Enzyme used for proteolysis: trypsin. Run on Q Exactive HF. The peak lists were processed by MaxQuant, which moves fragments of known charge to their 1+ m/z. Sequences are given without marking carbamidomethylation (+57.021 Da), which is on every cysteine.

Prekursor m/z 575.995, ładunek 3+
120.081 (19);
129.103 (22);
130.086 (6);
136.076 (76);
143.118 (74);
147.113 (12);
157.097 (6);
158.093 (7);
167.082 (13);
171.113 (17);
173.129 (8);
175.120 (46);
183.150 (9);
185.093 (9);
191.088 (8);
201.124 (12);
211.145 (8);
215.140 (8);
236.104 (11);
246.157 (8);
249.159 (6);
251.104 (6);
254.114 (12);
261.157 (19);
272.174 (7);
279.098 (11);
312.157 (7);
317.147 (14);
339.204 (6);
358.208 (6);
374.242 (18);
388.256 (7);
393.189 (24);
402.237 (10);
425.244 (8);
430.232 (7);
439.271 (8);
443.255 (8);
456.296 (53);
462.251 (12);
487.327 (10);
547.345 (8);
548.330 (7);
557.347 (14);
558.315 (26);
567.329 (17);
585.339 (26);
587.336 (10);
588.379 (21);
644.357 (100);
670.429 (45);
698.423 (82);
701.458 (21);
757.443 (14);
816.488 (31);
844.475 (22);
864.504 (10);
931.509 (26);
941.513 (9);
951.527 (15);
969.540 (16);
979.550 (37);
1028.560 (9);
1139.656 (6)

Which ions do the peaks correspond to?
{"175.120": "y1 +R", "246.157": "y2 +A", "456.296": "y4 +PL", "587.336": "y5 +M", "644.357": "y6 +G", "757.443": "y7 +L", "844.475": "y8 +S", "931.509": "y9 +S", "1028.560": "y10 +P", "443.255": "y13^3 +VSL", "585.339": "b5", "698.423": "b6 +L", "969.540": "b9 +PSS", "1139.656": "b11 +LG", "158.093": "y1-17", "439.271": "y4-17", "567.329": "b5-18", "864.504": "b8-18", "951.527": "b9-18", "557.347": "a5", "670.429": "a6"}

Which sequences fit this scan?
RLEVSLPSSLGMPLAR, confident, 99%